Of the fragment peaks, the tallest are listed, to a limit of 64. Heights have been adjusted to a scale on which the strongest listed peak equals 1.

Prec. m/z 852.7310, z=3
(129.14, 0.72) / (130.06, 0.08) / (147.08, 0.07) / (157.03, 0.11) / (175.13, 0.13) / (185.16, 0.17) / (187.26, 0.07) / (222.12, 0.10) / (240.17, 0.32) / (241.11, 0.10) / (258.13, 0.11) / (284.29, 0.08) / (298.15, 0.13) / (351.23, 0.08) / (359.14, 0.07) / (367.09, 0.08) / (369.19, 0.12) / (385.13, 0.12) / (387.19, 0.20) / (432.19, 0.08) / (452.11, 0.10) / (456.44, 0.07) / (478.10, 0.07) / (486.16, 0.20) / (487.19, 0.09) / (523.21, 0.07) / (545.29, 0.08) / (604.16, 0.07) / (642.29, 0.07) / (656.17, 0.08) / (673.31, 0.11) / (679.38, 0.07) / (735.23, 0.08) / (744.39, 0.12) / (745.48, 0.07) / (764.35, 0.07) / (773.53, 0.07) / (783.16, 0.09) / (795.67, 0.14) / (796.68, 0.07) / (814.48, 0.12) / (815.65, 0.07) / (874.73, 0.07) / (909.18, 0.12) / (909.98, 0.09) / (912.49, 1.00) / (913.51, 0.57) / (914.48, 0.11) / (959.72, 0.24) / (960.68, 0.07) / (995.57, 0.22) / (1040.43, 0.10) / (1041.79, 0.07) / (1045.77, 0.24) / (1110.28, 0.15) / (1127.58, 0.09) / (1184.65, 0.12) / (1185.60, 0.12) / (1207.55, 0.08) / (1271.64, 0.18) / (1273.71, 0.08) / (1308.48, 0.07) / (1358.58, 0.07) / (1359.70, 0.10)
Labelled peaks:
  175.13 y1 +R
  432.19 y3 +AW
  545.29 y4 +L
  673.31 y5 +Q
  744.39 y6 +A
  912.49 y8 +PA
  1127.58 y10 +SK
  1184.65 y11 +G
  1271.64 y12 +S
  1358.58 y13 +S
  795.67 y15(2+) +CQ
  909.18 y17(2+) +LN
  959.72 y18(2+) +T
  258.13 b2 +EK
  387.19 b3 +E
  157.03 y1-H2O
  240.17 b2-H2O
  369.19 b3-H2O
  642.29 b6-H3PO4
  359.14 a3
  745.48 y6 iso1
  913.51 y8 iso1
Top hit: EKET[Phospho]ATLNCQSSGSKPAAQLAWR
Probability correct: 80%
Next best: EKETAT[Phospho]LNCQSSGSKPAAQLAWR (confidence 15%)
From protein: Cell adhesion molecule 3 (Cadm3, Q1WIM3)
Protein positions: 142-164
Species: Rattus norvegicus
Measured neutral mass: 2555.171 Da

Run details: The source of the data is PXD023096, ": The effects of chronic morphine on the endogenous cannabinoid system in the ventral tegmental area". In terms of species, the sample is from Rattus norvegicus. The sample: strain: Sprague Dawley; material: ventral tegmental area tissue; extract: RIPA lysate, SDS-PAGE in-gel trypsin digest. Instrument = Orbitrap Fusion Lumos. MS2 resolution: low (0.5 m/z tolerance).